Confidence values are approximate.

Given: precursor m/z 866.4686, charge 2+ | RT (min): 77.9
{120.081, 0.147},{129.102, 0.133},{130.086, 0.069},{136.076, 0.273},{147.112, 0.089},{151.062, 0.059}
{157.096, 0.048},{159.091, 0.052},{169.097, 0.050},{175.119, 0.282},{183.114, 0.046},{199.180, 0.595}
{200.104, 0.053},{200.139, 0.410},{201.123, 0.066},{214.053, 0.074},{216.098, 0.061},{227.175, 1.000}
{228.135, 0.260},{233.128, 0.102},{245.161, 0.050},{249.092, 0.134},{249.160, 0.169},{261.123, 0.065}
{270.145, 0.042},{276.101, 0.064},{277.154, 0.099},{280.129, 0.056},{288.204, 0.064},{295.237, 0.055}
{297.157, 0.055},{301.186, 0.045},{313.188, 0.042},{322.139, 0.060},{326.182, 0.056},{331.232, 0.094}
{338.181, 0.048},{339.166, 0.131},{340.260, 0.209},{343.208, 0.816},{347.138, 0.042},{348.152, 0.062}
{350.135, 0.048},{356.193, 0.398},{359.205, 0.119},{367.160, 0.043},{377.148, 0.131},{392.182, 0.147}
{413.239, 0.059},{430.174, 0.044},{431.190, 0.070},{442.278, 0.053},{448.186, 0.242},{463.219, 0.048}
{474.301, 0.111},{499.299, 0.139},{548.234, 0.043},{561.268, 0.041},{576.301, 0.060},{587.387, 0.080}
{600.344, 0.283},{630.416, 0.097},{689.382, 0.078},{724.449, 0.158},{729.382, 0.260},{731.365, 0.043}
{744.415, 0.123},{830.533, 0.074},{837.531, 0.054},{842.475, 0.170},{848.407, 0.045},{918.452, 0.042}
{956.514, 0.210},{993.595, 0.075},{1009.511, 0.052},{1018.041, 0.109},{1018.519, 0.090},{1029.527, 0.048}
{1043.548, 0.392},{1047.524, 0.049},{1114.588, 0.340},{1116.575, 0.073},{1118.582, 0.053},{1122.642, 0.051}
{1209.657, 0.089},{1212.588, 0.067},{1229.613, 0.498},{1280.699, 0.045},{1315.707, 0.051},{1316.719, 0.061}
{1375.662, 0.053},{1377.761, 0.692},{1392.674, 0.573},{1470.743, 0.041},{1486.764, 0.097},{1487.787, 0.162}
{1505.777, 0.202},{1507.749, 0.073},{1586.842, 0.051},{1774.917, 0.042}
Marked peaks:
175.119 y1
343.208 y3
842.475 y8
956.514 y9
1043.548 y10
1114.588 y11
1229.613 y12
1392.674 y13
1505.777 y14
227.175 b2
340.260 b3
689.382 b6
1047.524 b9
1118.582 b10
1486.764 b14
326.182 y3-NH3
413.239 y8-NH3++
1212.588 y12-NH3
1375.662 y13-NH3
1487.787 y14-H2O
600.344 b5-H2O
1029.527 b9-H2O
199.180 a2
169.097 int(PA)
249.160 int(IY-CO)
277.154 int(IY)
350.135 int(YDA)
392.182 int(IYD)
463.219 int(IYDA)
136.076 imm(Y)
Hits:
1) LLIYDASNR(cit)ATGIPAR - 0.90
PTMs: citrullination on R9
Calculated monoisotopic mass: 1730.9315 Da
Intensity explained: 51%
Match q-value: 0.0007
Residues whose order the peaks leave open: T11-I13

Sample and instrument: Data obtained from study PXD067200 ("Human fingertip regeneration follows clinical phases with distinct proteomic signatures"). Sample: Homo sapiens. Conditions of this sample: material: wound fluid; clinical group: fingertip amputation wound; treatment: silicone finger cap. Protein cleavage by trypsin. MS used: Q Exactive HF.